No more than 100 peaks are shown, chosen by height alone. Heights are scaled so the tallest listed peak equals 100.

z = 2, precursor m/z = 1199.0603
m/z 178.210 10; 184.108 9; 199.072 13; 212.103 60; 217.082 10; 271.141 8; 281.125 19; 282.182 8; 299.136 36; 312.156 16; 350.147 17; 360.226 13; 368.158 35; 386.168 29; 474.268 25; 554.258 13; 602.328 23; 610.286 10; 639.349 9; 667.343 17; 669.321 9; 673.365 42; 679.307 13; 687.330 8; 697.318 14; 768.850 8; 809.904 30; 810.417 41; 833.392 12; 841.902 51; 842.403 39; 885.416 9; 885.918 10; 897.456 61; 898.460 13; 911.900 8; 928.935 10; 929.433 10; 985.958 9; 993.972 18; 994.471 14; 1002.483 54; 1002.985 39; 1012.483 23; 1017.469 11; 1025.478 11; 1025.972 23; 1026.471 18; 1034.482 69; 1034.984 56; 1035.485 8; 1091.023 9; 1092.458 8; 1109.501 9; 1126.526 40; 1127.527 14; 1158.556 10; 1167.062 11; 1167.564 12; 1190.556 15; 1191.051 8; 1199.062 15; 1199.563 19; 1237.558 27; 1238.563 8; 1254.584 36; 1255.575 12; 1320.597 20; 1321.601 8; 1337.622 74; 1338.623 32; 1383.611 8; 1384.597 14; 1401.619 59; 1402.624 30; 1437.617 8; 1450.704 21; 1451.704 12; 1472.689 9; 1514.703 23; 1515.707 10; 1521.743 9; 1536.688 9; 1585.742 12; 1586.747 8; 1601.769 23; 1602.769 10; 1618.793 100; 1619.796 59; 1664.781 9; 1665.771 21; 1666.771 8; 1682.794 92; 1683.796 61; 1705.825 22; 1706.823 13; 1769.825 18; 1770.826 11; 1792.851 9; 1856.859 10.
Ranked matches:
1. ESLPNSSPAIM(ox)QNDSHAQNNVK	99%
Modified residues: oxidation on M11
Chemical formula: C97H157N31O38S
Calculated monoisotopic mass: 2396.1027 Da
Mass error: +1.4 ppm
Explained intensity: 87%
Observed mass: 2396.106 Da
Explained peaks: 1618.793 [y15-CH4SO], 1682.794 [y15], 1337.622 [y12-CH4SO], 1034.482 [y19^2], 1683.796 [y15 iso1], 897.456 [y8], 212.103 [PN internal], 1619.796 [y15-CH4SO iso1], 1401.619 [y12], 1034.984 [y19^2 iso1], 1002.483 [y19-CH4SO^2], 841.902 [y15^2], 673.365 [y6], 810.417 [y7], 1126.526 [y10], 1002.985 [y19-CH4SO^2 iso1], 842.403 [y15^2 iso1], 299.136 [PNS internal], 1254.584 [y11], 1338.623 [y12-CH4SO iso1], 1402.624 [y12 iso1], 809.904 [y15-CH4SO^2], 386.168 [PNSS internal], 1237.558 [y11-NH3], 474.268 [y4], 1025.972 [y19-NH3^2], 1012.483 [y9], 1514.703 [y13], 602.328 [y5], 1705.825 [y16-CH4SO], 1450.704 [y13-CH4SO], 1665.771 [y15-NH3], 1199.563 [precursor^2 iso1], 281.125 [PNS-H2O internal], 1026.471 [y19-NH3^2 iso1], 1769.825 [y16], 312.156 [b3-H2O], 1190.556 [precursor-NH3^2], 1199.062 [precursor^2], 1127.527 [y10 iso1], 1384.597 [y12-NH3], 697.318 [b7-H2O], 199.072 [b2-H2O], 360.226 [y3], 898.460 [y8 iso1], 1706.823 [y16-CH4SO iso1], 554.258 [PNSSPA internal], 1167.564 [precursor-CH4SO^2 iso1], 1451.704 [y13-CH4SO iso1], 1255.575 [y11 iso1], 1585.742 [y14], 833.392 [y15-NH3^2], 1167.062 [precursor-CH4SO^2], 1025.478 [y19-H2O^2], 1770.826 [y16 iso1], 217.082 [b2], 610.286 [b6-H2O], 1515.707 [y13 iso1], 929.433 [y17^2 iso1], 928.935 [y17^2], 1856.859 [y17], 885.918 [y16^2 iso1], 1109.501 [y10-NH3], 1521.743 [y14-CH4SO], 985.958 [y18^2], 1664.781 [y15-H2O], 1792.851 [y17-CH4SO], 1091.023 [y20^2], 885.416 [y16^2], 184.108 [PN-CO internal], 1586.747 [y14 iso1], 1238.563 [y11-NH3 iso1], 1666.771 [y15-NH3 iso1], 1383.611 [y12-H2O], 1191.051 [precursor-NH3^2 iso1], 282.182 [PAI internal], 1035.485 [y19^2 iso2]

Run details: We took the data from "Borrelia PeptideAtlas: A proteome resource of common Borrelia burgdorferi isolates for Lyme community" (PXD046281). The origin of the sample is Borreliella burgdorferi. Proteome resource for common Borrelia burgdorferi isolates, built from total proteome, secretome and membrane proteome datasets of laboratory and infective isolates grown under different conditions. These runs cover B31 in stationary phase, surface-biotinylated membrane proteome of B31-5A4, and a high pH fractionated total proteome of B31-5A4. Sample conditions: run type: fraction series; strain: B31-5A4; extract: total proteome, high pH reversed-phase fractionation; fraction: fraction 12.